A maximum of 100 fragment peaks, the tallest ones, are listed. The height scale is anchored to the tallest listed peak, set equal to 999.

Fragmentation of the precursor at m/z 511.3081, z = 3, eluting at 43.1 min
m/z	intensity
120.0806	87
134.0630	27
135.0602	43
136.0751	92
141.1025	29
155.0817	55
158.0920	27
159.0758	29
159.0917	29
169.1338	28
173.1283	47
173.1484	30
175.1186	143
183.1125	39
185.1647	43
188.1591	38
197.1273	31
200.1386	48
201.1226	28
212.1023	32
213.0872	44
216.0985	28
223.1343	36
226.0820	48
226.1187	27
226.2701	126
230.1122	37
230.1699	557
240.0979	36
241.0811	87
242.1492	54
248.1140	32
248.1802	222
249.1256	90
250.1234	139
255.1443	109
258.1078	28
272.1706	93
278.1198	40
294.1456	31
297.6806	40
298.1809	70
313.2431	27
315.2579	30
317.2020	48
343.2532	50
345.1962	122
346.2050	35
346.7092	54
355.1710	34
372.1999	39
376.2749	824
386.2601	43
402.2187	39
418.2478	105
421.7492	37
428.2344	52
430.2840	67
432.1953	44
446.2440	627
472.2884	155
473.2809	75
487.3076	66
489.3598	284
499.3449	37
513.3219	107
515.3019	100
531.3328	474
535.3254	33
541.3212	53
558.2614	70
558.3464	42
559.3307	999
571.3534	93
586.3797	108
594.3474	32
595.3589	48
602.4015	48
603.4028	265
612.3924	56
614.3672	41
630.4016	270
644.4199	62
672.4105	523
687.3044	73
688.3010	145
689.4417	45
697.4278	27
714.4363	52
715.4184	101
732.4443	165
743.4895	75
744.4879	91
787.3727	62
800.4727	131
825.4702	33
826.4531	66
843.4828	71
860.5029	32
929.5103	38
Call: [TMT6plex]-DTILQENLK[TMT6plex]
Estimated confidence: firm, 99%
Formula: C62[13C]8H120N14[15N]2O21 | Precursor error: +0.1 ppm | Share of listed intensity explained: 57% | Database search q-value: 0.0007 | From protein: Guanine nucleotide-binding protein subunit alpha-12 (GNA12, Q03113) | Residues: 368-376 | Residues whose order the peaks leave open: none
Fragment annotation: 376.2749 y(1) | 489.3598 y(2) | 603.4028 y(3) | 732.4443 y(4) | 860.5029 y(5) | 345.1962 b(1) | 446.2440 b(2) | 559.3307 b(3) | 672.4105 b(4) | 800.4727 b(5) | 929.5103 b(6) | 586.3797 y(3)-NH3 | 714.4363 y(4)-H2O | 715.4184 y(4)-NH3 | 843.4828 y(5)-NH3 | 421.7492 y(5)-H2O++ | 535.3254 y(7)-NH3++ | 428.2344 b(2)-H2O | 541.3212 b(3)-H2O | 317.2020 a(1) | 418.2478 a(2) | 531.3328 a(3) | 644.4199 a(4) | 230.1122 int(QE-CO) | 240.0979 int(QE-H2O) | 242.1492 int(LQ) | 258.1078 int(QE) | 230.1699 tag ion

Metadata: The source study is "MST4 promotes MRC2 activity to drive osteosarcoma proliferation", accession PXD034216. The material is from Homo sapiens. Conditions of this sample: strain: SaOS-2; material: osteosarcoma cells; tmt mix: MST4 overexpression and empty vector control, three replicates each. Proteins were subjected to digestion with trypsin. Instrument and fragmentation method: Orbitrap Fusion, HCD.